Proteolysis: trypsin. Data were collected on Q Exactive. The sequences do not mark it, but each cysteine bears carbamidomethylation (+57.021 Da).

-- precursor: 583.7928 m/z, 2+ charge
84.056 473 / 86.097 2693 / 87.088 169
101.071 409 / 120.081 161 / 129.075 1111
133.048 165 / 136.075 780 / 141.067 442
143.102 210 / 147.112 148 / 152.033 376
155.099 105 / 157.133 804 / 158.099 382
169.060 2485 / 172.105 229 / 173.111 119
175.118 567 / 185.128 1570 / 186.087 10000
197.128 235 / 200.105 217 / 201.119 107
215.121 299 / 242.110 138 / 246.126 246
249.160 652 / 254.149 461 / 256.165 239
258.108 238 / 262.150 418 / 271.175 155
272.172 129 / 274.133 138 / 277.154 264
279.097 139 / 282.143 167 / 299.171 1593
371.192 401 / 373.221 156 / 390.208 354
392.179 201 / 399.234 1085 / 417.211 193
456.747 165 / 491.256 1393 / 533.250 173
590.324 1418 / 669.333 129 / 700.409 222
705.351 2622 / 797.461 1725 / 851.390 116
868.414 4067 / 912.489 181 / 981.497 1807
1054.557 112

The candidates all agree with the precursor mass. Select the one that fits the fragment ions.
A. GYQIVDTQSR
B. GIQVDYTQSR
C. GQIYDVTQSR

C, which is GQIYDVTQSR. In terms of matched b and y ions, the counts are 5 for A, 6 for B and 10 for C.

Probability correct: 0.99
Fragment ions:
86.097: immonium L/I
101.071: immonium Q
136.075: immonium Y
169.060: b2-NH3+
175.118: y1+
186.087: b2+
249.160: int IY-CO
262.150: y2+
271.175: a3+
277.154: int IY
279.097: int YD
282.143: b3-NH3+
299.171: b3+
390.208: y3+
392.179: int IYD
491.256: y4+
590.324: y5+
705.351: y6+
851.390: y7-NH3+
868.414: y7+
981.497: y8+
Probable co-eluting peptide: IAADPGGNVVVR/2 at m/z 584.33, with b2+ 185.128, b3+ 256.165, b4+ 371.192, y7+ 700.409, y8+ 797.461, y9+ 912.489, y11+ 1054.557